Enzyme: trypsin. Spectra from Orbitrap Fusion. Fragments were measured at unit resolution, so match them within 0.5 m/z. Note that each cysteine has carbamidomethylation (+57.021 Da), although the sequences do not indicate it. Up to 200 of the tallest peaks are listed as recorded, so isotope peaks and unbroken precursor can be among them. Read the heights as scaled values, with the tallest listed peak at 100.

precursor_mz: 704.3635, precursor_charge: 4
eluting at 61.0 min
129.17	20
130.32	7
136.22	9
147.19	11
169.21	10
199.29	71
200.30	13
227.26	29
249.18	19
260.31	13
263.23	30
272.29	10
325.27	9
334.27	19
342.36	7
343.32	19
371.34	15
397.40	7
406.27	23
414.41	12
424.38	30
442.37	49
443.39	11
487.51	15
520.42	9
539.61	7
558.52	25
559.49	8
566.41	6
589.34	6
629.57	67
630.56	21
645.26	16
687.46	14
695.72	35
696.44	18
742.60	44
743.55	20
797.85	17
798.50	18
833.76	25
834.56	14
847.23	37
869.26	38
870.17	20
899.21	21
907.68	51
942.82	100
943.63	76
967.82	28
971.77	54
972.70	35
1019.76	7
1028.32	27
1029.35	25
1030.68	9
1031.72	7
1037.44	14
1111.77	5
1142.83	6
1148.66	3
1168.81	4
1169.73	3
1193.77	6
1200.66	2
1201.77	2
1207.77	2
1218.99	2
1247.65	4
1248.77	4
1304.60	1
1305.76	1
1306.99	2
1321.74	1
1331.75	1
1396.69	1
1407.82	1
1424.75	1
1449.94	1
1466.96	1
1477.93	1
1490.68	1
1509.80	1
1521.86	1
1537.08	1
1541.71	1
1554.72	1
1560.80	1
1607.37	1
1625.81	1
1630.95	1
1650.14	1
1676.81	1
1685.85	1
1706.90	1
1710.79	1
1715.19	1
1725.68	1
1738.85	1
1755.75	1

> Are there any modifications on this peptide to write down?
Yes (oxidation on M3).

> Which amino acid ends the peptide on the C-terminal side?
Lysine [K].

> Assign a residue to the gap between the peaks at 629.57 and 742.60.
The gap amounts to 113.03; the matching residue is leucine or isoleucine (L/I) at residue mass 113.08.

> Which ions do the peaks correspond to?
147.19 y1+; 260.31 y2+; 487.51 y5+; 558.52 y6+; 629.57 y7+; 742.60 y8+; 1111.77 y11+; 1168.81 y12+; 833.76 y16++; 869.26 y17++; 847.23 y24+++; 424.38 b3+; 1509.80 b13+; 1037.44 b18++; 129.17 y1-H2O+; 342.36 y3-NH3+; 406.27 b3-H2O+; 520.42 b4-H2O+; 907.68 b16-H2O++; 971.77 b17-H2O++; 1028.32 b18-H2O++; 249.18 a2+; 645.26 y19+++ or y13-NH3++; 559.49 y6+ iso1; 630.56 y7+ iso1; 743.55 y8+ iso1; 1169.73 y12+ iso1

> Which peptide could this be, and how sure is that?
#1 EFM[Oxidation]NSEKPVASICHGQQILAAAGVLK, probability 0.99

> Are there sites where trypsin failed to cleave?
The peptide contains none.

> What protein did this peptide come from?
Protein DJ-1 homolog D (DJ1D, Q9M8R4), residues 301 to 326 (other genes whose proteins hold it: 2).

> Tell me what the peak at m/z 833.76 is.
The ion y16++ accounts for m/z 833.76: the last 16 residues (SICHGQQILAAAGVLK), charge 2+.

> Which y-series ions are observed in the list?
y1, y2, y5, y6, y7, y8, y11, y12, y16, y17 and y24.